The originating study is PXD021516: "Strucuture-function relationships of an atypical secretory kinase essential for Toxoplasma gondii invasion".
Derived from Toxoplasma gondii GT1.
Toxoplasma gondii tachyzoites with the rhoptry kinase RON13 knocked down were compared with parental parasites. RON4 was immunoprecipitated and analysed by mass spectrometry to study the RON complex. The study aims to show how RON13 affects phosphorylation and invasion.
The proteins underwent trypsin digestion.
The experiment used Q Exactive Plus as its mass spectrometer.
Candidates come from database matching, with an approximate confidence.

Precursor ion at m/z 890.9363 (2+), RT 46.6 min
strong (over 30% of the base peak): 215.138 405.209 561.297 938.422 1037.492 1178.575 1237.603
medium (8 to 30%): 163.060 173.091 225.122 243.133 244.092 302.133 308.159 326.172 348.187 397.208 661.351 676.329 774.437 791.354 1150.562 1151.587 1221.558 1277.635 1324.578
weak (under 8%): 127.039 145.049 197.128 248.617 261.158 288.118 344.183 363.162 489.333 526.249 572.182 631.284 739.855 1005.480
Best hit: ELTAESLVFDDGVGGSGK 99%
Share of listed intensity explained: 71%
Bonds covered: 11 of 17
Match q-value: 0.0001
Protein's organism: Toxoplasma gondii
Precursor neutral mass: 1779.858 Da
Ions assigned: 938.422 -> y10, 1037.492 -> y11, 561.297 -> y7, 405.209 -> y5, 215.138 -> a2, 1237.603 -> y13, 326.172 -> b3-H2O, 791.354 -> y9, 397.208 -> b4-H2O, 676.329 -> y8, 1150.562 -> y12, 243.133 -> b2, 302.133 -> int TAE, 348.187 -> y4, 173.091 -> int TA, 225.122 -> b2-H2O, 288.118 -> int AES, 526.249 -> b5-H2O, 631.284 -> b6, 344.183 -> b3